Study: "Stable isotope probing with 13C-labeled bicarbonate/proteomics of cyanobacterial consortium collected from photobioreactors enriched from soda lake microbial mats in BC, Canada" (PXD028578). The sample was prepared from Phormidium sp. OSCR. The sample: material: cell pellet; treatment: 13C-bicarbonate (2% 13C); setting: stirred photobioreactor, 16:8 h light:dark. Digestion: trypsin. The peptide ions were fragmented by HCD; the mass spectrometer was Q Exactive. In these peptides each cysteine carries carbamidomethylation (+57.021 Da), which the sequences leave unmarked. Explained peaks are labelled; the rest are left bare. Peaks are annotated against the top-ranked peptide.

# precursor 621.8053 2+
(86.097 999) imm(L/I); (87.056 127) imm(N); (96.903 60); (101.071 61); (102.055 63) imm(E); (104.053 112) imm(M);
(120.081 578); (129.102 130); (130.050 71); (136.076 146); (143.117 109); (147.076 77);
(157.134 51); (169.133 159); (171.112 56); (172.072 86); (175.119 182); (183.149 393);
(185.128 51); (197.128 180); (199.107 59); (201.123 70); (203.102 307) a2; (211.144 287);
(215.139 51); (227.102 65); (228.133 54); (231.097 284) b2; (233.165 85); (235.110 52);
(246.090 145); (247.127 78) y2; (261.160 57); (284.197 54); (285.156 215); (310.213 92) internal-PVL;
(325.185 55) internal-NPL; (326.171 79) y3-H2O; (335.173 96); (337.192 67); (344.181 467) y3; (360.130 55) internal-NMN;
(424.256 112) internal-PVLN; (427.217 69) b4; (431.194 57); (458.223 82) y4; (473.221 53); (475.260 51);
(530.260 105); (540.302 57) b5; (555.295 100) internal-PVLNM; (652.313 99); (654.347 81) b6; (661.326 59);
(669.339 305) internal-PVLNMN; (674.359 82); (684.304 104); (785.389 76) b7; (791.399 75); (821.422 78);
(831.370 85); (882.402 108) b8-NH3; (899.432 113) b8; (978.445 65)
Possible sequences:
- TEPVLNMNPLD, 99%
Formula: C53H87N13O19S
Calculated monoisotopic mass: 1241.5962 Da
Error: -0.1 ppm
Residues the ladder does not order: T1-E2, P3-V4, L10-D11